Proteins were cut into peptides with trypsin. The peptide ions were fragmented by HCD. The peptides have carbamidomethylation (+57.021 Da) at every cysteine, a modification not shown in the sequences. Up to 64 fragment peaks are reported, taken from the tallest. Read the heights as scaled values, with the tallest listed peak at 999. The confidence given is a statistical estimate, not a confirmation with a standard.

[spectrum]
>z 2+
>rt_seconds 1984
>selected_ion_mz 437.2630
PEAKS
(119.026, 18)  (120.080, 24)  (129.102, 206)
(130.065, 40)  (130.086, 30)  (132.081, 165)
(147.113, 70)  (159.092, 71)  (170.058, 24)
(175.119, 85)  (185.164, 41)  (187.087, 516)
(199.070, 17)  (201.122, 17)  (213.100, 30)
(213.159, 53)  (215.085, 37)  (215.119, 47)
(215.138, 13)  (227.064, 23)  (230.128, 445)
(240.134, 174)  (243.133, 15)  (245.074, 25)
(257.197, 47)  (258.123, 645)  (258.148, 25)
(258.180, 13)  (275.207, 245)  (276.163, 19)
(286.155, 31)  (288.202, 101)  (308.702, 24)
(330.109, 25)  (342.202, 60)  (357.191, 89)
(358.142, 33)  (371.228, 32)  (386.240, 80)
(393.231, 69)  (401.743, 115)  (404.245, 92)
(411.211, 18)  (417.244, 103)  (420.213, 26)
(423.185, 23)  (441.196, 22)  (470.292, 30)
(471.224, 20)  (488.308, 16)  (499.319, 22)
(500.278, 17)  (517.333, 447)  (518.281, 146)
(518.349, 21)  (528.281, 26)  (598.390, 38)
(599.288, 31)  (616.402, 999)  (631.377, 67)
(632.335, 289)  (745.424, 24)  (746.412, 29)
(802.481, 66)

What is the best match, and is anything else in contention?
AWVLEKK (99%)

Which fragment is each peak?
129.102: y1-18
130.086: y1-17
147.113: y1
159.092: imm. W
185.164: int VL-28
213.159: int VL
215.138: int LE-28
230.128: a2
243.133: int LE
257.197: y2-18
258.123: b2
258.180: y2-17
275.207: y2
286.155: int WV
308.702: y5^2
342.202: int VLE
357.191: b3
371.228: int LEK
386.240: y3-18
393.231: y6-17^2
401.743: y6^2
404.245: y3
499.319: y4-18
517.333: y4
528.281: int WVLE
598.390: y5-18
616.402: y5
802.481: y6

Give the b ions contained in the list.
b2 and b3.

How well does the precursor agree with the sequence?
Calculation gives m/z 437.2633, hence an error of -0.6 ppm.

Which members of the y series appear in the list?
y1, y2, y3, y4, y5 and y6.